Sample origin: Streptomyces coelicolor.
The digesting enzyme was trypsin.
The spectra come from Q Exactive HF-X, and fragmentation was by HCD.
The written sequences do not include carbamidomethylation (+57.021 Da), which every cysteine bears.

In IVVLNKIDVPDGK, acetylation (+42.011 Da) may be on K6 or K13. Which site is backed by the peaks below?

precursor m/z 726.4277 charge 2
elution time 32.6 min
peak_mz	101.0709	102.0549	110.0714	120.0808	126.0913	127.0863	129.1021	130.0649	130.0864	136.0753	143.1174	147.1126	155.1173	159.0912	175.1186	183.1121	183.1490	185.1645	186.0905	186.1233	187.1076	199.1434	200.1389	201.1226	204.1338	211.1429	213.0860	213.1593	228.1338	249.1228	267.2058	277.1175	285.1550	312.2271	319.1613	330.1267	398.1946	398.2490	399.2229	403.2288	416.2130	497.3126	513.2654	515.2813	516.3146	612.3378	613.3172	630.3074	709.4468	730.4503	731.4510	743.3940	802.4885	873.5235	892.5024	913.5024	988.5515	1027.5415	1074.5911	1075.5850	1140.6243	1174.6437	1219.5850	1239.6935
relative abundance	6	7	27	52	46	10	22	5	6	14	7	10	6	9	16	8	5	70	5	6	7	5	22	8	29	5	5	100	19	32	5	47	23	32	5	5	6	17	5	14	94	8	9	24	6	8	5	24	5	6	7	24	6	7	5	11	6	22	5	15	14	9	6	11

Modification site K6, peptide IVVLNK(+42.01)IDVPDGK. y2 at 204.1338, y4 at 416.2130 and y7 at 743.3940 will fit K6 but will not fit K13.

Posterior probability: 99%
Labelled peaks:
- 213.1593: b2
- 416.2130: y4
- 185.1645: a2
- 126.0913: imm K(ac)-NH3
- 312.2271: b3
- 204.1338: y2
- 743.3940: y7
- 630.3074: y6
- 515.2813: y5
- 285.1550: internal-NK(+42.01)
- 200.1389: internal-LN-CO
- 129.1021: y1-H2O
- 1027.5415: y9
- 228.1338: internal-LN
- 1140.6243: y10
- 913.5024: y8
- 1239.6935: y11
- 147.1126: y1
- 513.2654: internal-NK(+42.01)ID
- 187.1076: y2-NH3
- 143.1174: imm K(ac)
- 186.1233: y2-H2O
- 130.0864: y1-NH3
- 319.1613: y3
- 213.0860: internal-PD
- 199.1434: internal-VV
- 399.2229: internal-K(+42.01)ID